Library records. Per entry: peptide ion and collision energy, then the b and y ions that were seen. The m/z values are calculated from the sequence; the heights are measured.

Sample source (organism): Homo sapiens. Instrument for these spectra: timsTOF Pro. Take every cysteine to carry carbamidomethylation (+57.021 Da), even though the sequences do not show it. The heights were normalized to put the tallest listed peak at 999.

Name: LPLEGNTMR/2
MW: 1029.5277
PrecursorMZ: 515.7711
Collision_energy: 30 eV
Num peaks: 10
211.144 140 b2
306.159 71 y2
324.228 109 b3
407.207 108 y3
453.271 95 b4
521.250 83 y4
578.271 469 y5
707.314 999 y6
820.398 705 y7
917.451 272 y8

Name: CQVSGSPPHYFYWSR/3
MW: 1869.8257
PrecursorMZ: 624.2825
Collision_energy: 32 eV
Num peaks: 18
289.096 192 b2
448.230 143 y3
529.746 199 y7(2+)
557.243 54 b10(2+)
578.272 408 y8(2+)
611.294 350 y4
626.799 999 y9(2+)
670.315 328 y10(2+)
698.825 209 y11(2+)
742.341 298 y12(2+)
758.362 314 y5
791.875 145 y13(2+)
921.425 150 y6
1058.484 230 y7
1155.537 127 y8
1252.590 89 y9
1339.622 54 y10
1396.643 178 y11

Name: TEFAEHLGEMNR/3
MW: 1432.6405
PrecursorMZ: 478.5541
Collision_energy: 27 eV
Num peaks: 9
420.202 331 y3
493.230 999 y8(2+)
549.245 500 y4
578.246 325 b5
602.282 656 y10(2+)
606.266 813 y5
666.804 767 y11(2+)
719.350 407 y6
856.409 383 y7

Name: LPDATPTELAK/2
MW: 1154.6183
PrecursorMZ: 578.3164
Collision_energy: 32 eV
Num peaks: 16
211.144 437 b2
326.171 216 b3
331.234 751 y3
397.208 325 b4
460.277 276 y4
498.256 224 b5
561.324 134 y5
595.309 186 b6
658.377 663 y6
759.425 497 y7
825.399 385 b8
830.462 371 y8
938.483 243 b9
945.489 999 y9
1009.520 161 b10
1042.542 235 y10

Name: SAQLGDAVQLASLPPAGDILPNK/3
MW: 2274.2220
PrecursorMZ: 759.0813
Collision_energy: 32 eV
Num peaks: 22
287.135 606 b3
358.208 717 y3
400.219 606 b4
462.761 999 y9(2+)
471.293 434 y4
511.287 792 y10(2+)
572.267 579 b6
584.377 868 y5
643.305 586 b7
699.404 538 y6
742.373 276 b8
827.462 538 y8
870.432 579 b9
924.515 599 y9
983.516 648 b10
1021.568 641 y10
1054.553 331 b11
1134.652 407 y11
1141.585 427 b12
1221.684 627 y12
1254.669 331 b13
1405.805 338 y14

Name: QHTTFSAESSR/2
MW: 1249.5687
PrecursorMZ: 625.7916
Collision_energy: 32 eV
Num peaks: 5
549.263 969 y5
636.295 749 y6
783.363 400 y7
884.411 999 y8
985.458 240 y9

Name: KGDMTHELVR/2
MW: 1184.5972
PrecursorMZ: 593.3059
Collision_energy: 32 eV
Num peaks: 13
301.151 754 b3
387.271 710 y3
432.191 885 b4
516.314 894 y4
533.239 683 b5
653.373 605 y5
670.298 973 b6
754.421 666 y6
799.340 902 b7
885.461 219 y7
912.424 587 b8
1000.488 850 y8
1057.510 999 y9

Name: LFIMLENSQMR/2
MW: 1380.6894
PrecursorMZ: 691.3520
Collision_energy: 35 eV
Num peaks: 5
505.284 999 b4
764.336 606 y6
877.420 385 y7
1008.460 679 y8
1121.544 172 y9

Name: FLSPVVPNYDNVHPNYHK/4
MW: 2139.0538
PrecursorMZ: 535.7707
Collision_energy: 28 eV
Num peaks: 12
261.160 246 b2
445.245 230 b4
544.313 342 b5
561.278 196 y4
643.381 223 b6
643.799 257 y10(2+)
658.331 999 y5
749.347 355 y12(2+)
795.390 307 y6
894.458 199 y7
1008.501 178 y8
1123.528 130 y9